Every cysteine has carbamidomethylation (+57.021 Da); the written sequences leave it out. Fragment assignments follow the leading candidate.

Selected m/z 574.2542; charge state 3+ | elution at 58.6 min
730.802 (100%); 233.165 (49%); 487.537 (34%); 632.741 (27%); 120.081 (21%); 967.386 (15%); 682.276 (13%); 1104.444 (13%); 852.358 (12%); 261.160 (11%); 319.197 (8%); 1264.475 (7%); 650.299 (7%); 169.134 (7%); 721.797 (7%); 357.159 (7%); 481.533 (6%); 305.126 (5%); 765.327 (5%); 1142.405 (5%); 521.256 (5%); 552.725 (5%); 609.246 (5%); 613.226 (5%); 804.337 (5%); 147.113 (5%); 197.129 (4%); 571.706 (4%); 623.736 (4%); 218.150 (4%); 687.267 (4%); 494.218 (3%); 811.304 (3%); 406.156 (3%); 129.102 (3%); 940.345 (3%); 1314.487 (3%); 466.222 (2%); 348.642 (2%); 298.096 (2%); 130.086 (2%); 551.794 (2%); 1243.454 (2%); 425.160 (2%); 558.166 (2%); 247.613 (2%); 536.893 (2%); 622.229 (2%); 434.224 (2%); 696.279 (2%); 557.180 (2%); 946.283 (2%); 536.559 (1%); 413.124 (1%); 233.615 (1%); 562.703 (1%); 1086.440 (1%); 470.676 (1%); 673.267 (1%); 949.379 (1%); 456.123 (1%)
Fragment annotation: imm. F (120.081), y1-H2O (129.102), y1-NH3 (130.086), y1 (147.113), int PV-CO (169.134), int PV (197.129), y2 (218.150), a2 (233.165), b2 (261.160), int CH (298.096), y3 (319.197), int PVC (357.159), int CHD (413.124), y4 (434.224), y13³⁺ (487.537), int PVCH (494.218), y5 (521.256), y14³⁺ (536.559), y14³⁺ M+1 (536.893), y10²⁺ (552.725), int PVCHD (609.246), y11-H2O²⁺ (623.736), y11²⁺ (632.741), y6 (650.299), y12-H2O²⁺ (673.267), y12²⁺ (682.276), int PVCHDS (696.279), y13-H2O²⁺ (721.797), y13²⁺ (730.802), y7 (765.327), y14²⁺ (804.337), y8 (852.358), y9-H2O (949.379), y9 (967.386), y10-H2O (1086.440), y10 (1104.444), y11 (1264.475)
Best match: LFPVCHDSDESDTAK
ID confidence: high, 99%
Modifications: only the fixed ones
Precursor error: -0.1 ppm
Intensity explained: 86%
Bond coverage: 14 of 14
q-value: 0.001
Observed mass: 1719.741 Da

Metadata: Species of origin: Homo sapiens. Cross-linking mass spectrometry of recombinant DNMT3A1 (residues 1-427) bound to H3Kc36me2-modified nucleosomes, to map the interfaces between the methyltransferase and the nucleosome. All runs come from one cross-linked complex and are repeat injections or replicates, with no condition groups. Recorded for this sample: material: recombinant DNMT3A1 (1-427) in complex with H3Kc36me2 nucleosomes; treatment: EDC/sulfo-NHS cross-linking; extract: gel bands above DNMT3A1 1-427, tryptic digest. Enzyme: trypsin. Tandem mass spectra were obtained on Orbitrap Fusion Lumos.